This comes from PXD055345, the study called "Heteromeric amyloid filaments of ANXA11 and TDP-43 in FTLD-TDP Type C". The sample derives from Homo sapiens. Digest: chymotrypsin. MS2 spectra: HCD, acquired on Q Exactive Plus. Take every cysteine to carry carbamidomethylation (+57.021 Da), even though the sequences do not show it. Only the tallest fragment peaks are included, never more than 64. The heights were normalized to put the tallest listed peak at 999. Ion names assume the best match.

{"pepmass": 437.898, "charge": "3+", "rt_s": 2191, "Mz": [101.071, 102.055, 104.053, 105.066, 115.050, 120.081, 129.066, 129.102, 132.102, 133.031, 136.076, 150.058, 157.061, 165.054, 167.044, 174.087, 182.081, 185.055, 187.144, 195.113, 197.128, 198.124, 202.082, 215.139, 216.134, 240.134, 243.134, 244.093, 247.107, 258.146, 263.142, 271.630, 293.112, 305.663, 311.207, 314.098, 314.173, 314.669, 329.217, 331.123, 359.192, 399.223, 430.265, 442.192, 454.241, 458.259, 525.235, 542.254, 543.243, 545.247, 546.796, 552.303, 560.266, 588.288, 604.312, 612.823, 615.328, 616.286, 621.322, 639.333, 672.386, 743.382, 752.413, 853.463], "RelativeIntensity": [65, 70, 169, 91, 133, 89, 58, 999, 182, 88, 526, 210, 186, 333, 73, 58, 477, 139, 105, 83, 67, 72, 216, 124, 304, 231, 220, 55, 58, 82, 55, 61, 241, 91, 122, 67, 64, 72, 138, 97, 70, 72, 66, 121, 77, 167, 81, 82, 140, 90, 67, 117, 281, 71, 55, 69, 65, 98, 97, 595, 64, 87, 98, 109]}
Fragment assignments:
182.081 → y1 +Y
552.303 → y4 +KLE
639.333 → y5 +S
752.413 → y6 +I
853.463 → y7 +T
612.823 → y10²⁺ +NEK
202.082 → b2 +SN
331.123 → b3 +E
560.266 → b5 +KT
293.112 → y2-H2O
621.322 → y5-H2O
546.796 → y9-H2O²⁺
604.312 → y10-NH3²⁺
185.055 → b2-NH3
314.098 → b3-NH3
442.192 → b4-NH3
542.254 → b5-H2O
543.243 → b5-NH3
271.630 → b5-H2O²⁺
174.087 → a2
311.207 → int(ISK-H2O)
329.217 → int(ISK)
359.192 → int(EKT)
430.265 → int(KTIS)
458.259 → int(SKLE)
102.055 → imm(E)
136.076 → imm(Y)
Sequence: SNEKTISKLEY (prob. 99%)
PTMs: none | Share of listed intensity explained: 46% | Backbone bonds with an ion: 8 of 10 | Source protein: Acylphosphatase-2 (ACYP2, P14621) | Position in protein: 82-92 | Species: Homo sapiens | Stretches of unproven order: K8-E10